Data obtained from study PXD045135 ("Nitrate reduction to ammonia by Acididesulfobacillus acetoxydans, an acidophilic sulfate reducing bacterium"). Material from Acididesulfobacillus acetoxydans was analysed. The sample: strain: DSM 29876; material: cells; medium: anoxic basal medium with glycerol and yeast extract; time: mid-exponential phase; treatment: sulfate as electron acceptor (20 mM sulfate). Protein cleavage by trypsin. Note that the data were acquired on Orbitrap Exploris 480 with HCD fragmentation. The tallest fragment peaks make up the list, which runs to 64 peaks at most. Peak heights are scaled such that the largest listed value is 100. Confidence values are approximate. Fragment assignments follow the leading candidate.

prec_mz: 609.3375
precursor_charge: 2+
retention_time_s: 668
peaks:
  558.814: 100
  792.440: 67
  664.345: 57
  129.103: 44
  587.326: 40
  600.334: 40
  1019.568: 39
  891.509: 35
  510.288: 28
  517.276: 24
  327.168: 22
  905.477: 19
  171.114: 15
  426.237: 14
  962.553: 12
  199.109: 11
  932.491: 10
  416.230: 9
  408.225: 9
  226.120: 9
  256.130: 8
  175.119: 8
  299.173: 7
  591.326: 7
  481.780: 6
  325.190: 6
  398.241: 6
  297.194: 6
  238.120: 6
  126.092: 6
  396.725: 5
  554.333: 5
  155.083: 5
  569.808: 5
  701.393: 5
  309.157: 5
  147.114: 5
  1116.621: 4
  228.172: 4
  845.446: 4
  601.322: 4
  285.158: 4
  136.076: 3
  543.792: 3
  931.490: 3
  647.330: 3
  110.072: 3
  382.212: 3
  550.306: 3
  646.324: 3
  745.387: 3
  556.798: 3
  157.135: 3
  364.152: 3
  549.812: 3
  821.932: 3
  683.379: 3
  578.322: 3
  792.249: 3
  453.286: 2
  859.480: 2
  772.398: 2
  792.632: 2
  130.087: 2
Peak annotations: internal-PG at 155.08 | a2 at 171.11 | y1 at 175.12 | b2 at 199.11 | internal-PGA at 226.12 | internal-VK at 228.17 | b3-H2O at 238.12 | b3 at 256.13 | a4 at 299.17 | b4-H2O at 309.16 | internal-PGAV at 325.19 | b4 at 327.17 | y7²⁺ at 396.73 | a5 at 398.24 | b5-H2O at 408.23 | y4 at 416.23 | b5 at 426.24 | internal-PGAVK at 453.29 | y9²⁺ at 481.78 | y10²⁺ at 510.29 | y5 at 517.28 | y11-H2O²⁺ at 549.81 | y11-NH3²⁺ at 550.31 | b6 at 554.33 | y11²⁺ at 558.81 | prec-H2O²⁺ at 600.33 | y6 at 664.35 | y7 at 792.44 | y8 at 891.51 | y9 at 962.55 | y10 at 1019.57 | y11 at 1116.62
Candidates:
- TPGAVKFTGPSR: 99%
Modifications: none | Chemical formula: C54H88N16O16 | Calculated mass: 1216.6564 Da | Mass error: +3.3 ppm | Bonds covered: 9 of 11 | From protein: CaiB/baiF CoA-transferase protein C7orf10 homolog (DEACI_1916, A0A8S0WFQ5) | Residues: 361-372 | Residues the ladder does not order: G9-S11